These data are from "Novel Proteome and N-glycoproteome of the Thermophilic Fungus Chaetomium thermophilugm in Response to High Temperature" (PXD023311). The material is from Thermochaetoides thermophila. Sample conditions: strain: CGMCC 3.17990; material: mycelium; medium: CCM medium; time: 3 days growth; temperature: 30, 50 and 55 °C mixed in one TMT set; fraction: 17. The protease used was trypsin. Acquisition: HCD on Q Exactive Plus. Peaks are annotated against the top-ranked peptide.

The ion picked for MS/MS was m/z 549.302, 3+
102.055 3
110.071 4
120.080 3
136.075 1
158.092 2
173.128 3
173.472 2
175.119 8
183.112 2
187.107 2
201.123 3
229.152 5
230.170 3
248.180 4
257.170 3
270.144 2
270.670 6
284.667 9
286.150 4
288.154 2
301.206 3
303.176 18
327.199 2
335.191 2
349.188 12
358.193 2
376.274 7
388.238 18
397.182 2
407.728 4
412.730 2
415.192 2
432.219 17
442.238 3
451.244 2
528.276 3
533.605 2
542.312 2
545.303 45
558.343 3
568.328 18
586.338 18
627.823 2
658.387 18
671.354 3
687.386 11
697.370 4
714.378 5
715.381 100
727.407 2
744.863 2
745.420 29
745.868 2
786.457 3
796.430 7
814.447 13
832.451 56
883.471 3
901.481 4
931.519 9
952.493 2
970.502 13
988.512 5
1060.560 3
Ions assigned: 175.119 -> y1, 303.176 -> y2, 432.219 -> y3, 545.303 -> y4, 658.387 -> y5, 745.420 -> y6, 832.451 -> y7, 931.519 -> y8, 1060.560 -> y9, 301.206 -> b1, 388.238 -> b2, 586.338 -> b4, 715.381 -> b5, 814.447 -> b6, 901.481 -> b7, 988.512 -> b8, 158.092 -> y1-NH3, 286.150 -> y2-NH3, 415.192 -> y3-NH3, 528.276 -> y4-NH3, 727.407 -> y6-H2O, 407.728 -> y7-H2O^2, 568.328 -> b4-H2O, 697.370 -> b5-H2O, 883.471 -> b7-H2O, 970.502 -> b8-H2O, 558.343 -> a4, 687.386 -> a5, 786.457 -> a6, 173.128 -> internal-SI-CO, 183.112 -> internal-SI-H2O, 187.107 -> internal-VS, 201.123 -> internal-SI, 270.144 -> internal-SSI-H2O, 288.154 -> internal-SSI, 102.055 -> imm E, 230.170 -> tag ion
Sequence: (tmt)-ASPTEVSSILEQR
Confidence in the match: confident
Mods: a TMT 6/10/11-plex tag on the N-terminus
Elemental formula: C67[13C]4H121N18[15N]O25
Share of listed intensity explained: 82%
From protein: ATP synthase subunit alpha (CTHT_0073120, G0SHR7)
Protein positions: 44-56
Species: Chaetomium thermophilum
Neutral mass: 1644.884 Da
Residues whose order the peaks leave open: P3-T4